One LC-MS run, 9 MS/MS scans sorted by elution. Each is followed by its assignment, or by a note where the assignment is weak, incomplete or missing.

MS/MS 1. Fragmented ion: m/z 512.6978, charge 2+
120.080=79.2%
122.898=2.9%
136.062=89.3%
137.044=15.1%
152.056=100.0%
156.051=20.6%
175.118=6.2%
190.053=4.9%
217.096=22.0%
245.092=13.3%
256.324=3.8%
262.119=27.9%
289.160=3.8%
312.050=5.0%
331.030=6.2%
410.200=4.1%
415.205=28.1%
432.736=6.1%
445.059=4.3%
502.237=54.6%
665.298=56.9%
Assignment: FNYSGS(+79.97)GGR
Assignment confidence: medium, 80%
Other contenders: FNYS(+79.97)GSGGR - very low, 15%
Same sequence; the site is what is uncertain.
Labelled peaks under the best match:
175.118 → y(1)
289.160 → y(3)
262.119 → b(2)
415.205 → y(5)-H3PO4
502.237 → y(6)-H3PO4
665.298 → y(7)-H3PO4
245.092 → b(2)-NH3
120.080 → imm. F

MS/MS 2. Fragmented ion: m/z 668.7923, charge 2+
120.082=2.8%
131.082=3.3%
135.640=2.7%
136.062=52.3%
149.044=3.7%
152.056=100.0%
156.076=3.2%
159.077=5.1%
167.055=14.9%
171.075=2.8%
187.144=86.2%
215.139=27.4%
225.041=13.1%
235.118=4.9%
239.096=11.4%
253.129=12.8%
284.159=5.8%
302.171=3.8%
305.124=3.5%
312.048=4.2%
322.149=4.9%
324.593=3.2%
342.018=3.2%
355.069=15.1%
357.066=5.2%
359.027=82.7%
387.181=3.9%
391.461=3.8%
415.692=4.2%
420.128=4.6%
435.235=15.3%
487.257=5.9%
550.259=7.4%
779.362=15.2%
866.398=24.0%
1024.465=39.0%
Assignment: TLSASTQDLS(+79.97)PH
Assignment confidence: high, 99%
Other contenders: n/a
Mods: phosphorylation on S10
Labelled peaks:
156.076 → y(1)
253.129 → y(2)
420.128 → y(3)
215.139 → b(2)
302.171 → b(3)
235.118 → y(2)-H2O
322.149 → y(3)-H3PO4
435.235 → y(4)-H3PO4
550.259 → y(5)-H3PO4
779.362 → y(7)-H3PO4
866.398 → y(8)-H3PO4
1024.465 → y(10)-H3PO4
284.159 → b(3)-H2O
187.144 → a(2)
131.082 → internal-SA-CO
159.077 → internal-SA

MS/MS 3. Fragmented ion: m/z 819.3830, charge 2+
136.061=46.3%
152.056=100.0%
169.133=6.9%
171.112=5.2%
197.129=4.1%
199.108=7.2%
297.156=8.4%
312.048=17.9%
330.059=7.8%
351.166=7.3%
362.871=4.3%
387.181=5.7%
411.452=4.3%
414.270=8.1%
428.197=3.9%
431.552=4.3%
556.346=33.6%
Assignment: TPSTPVAC(+57.02)ST(+79.97)PAQLK
Assignment confidence: very low, 25%
Other contenders: TPST(+79.97)PVAC(+57.02)STPAQLK - very low, 15%; TPSTPVAC(+57.02)S(+79.97)TPAQLK - very low, 15%
Same sequence; the site is what is uncertain.
Labelled peaks under the best match:
556.346 → y(5)
199.108 → b(2)
387.181 → b(4)
171.112 → a(2)

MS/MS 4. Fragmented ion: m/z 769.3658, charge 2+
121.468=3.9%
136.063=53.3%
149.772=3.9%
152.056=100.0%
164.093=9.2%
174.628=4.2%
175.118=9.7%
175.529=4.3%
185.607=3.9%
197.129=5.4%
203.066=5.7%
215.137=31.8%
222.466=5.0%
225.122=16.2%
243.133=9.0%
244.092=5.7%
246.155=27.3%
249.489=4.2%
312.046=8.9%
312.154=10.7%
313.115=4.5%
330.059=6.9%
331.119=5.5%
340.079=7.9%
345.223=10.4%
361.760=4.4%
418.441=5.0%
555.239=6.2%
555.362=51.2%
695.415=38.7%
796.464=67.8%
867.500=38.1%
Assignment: ELSDQATAS(+79.97)PIVAR
Assignment confidence: high, 98%
Other contenders: n/a
Mods: phosphorylation on S9
Labelled peaks:
175.118 → y(1)
246.155 → y(2)
345.223 → y(3)
555.362 → y(5)
243.133 → b(2)
695.415 → y(7)-H3PO4
796.464 → y(8)-H3PO4
867.500 → y(9)-H3PO4
225.122 → b(2)-H2O
312.154 → b(3)-H2O
555.239 → b(5)-H2O
215.137 → a(2)
203.066 → internal-SD
244.092 → internal-DQ

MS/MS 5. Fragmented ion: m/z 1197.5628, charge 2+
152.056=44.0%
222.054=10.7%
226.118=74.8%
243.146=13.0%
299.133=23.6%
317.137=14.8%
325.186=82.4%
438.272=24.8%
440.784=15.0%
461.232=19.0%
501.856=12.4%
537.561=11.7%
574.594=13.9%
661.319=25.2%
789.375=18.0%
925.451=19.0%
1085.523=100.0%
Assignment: LGSTAPQVLSTSS(+79.97)PAQQAENEAK
Assignment confidence: very low, 35%
Other contenders: LGSTAPQVLS(+79.97)TSSPAQQAENEAK - very low, 5%; LGSTAPQVLSTS(+79.97)SPAQQAENEAK - very low, 5%; LGSTAPQVLST(+79.97)SSPAQQAENEAK - very low, 5%
Same sequence; the site is what is uncertain.
Labelled peaks under the best match:
461.232 → y(4)
661.319 → y(6)
789.375 → y(7)
1085.523 → y(10)
325.186 → internal-PQV
438.272 → internal-PQVL

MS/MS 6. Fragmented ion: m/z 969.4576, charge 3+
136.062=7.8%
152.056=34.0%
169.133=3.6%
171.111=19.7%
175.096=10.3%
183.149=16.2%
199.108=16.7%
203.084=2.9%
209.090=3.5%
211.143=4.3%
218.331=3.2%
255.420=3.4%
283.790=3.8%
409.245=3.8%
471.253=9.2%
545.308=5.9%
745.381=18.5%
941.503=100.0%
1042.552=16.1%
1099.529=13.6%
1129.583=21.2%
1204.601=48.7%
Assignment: MAPTPIPTRS(+79.97)PSDSSTASTPVAEQIER
Assignment confidence: low, 45%
Other contenders: MAPTPIPTRSPSDSS(+79.97)TASTPVAEQIER - very low, 10%; MAPTPIPTRSPSDS(+79.97)STASTPVAEQIER - very low, 10%; MAPTPIPTRSPS(+79.97)DSSTASTPVAEQIER - very low, 10%
Same sequence; the site is what is uncertain.
Labelled peaks under the best match:
545.308 → y(4)
745.381 → y(6)
941.503 → y(8)
471.253 → y(8)^2
1042.552 → y(9)
1129.583 → y(10)
203.084 → b(2)
1099.529 → y(21)-H3PO4^2
1204.601 → y(23)-H3PO4^2
171.111 → internal-VA
183.149 → internal-PI-CO
199.108 → internal-PT
211.143 → internal-PI
409.245 → internal-PTPI

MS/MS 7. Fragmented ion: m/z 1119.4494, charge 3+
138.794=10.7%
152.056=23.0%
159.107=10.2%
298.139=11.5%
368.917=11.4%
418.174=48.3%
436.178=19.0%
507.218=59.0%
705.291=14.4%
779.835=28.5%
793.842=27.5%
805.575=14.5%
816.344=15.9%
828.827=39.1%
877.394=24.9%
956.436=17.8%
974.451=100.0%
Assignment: (-17.03)-QPGSTAQYDAGAGSPEAEPTDSDS(+79.97)PPSSSADASR
Assignment confidence: low, 45%
Other contenders: (-17.03)-QPGSTAQYDAGAGSPEAEPTDS(+79.97)DSPPSSSADASR - very low, 5%
Same sequence; the site is what is uncertain.
Labelled peaks under the best match:
877.394 → y(9)
974.451 → y(10)
828.827 → y(16)^2
816.344 → b(8)
956.436 → y(10)-H2O
779.835 → y(16)-H3PO4^2
436.178 → b(5)-H2O
507.218 → b(6)-H2O
298.139 → internal-PEA

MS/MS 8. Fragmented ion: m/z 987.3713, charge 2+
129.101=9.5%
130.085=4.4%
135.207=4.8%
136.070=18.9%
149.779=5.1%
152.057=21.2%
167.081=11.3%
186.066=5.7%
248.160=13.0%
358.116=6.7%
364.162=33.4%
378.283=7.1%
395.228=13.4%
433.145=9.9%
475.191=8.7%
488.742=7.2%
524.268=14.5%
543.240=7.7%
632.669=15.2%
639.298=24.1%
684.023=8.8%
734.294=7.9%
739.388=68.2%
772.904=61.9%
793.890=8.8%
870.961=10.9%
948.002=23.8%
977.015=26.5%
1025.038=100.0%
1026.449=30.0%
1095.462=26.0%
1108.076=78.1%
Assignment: GGGGYTC(+57.02)QS(+79.97)GSGWDEFTK
Assignment confidence: medium, 80%
Other contenders: n/a
Labelled peaks:
248.160 → y(2)
395.228 → y(3)
524.268 → y(4)
639.298 → y(5)
1026.449 → y(9)
129.101 → y(1)-H2O
130.085 → y(1)-NH3
1095.462 → y(10)-H3PO4
475.191 → b(6)-H2O

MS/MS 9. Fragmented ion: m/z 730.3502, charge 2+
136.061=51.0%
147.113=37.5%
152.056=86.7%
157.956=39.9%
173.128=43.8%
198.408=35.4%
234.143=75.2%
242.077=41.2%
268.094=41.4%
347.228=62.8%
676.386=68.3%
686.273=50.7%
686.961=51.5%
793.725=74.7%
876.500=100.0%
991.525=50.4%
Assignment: LS(+79.97)STDSLESLLSK
Assignment confidence: medium, 75%
Other contenders: LSS(+79.97)TDSLESLLSK - very low, 25%
Same sequence; the site is what is uncertain.
Labelled peaks under the best match:
147.113 → y(1)
234.143 → y(2)
347.228 → y(3)
676.386 → y(6)
876.500 → y(8)
991.525 → y(9)

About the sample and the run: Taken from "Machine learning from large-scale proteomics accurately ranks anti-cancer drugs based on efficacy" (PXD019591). The sample was prepared from Homo sapiens. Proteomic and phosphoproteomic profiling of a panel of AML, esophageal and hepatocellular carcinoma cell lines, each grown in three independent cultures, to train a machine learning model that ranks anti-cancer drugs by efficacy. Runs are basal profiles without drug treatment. Conditions of this sample: material: cancer cell line. Proteins were cut into peptides with trypsin. Mass spectrometer used: Q Exactive Plus.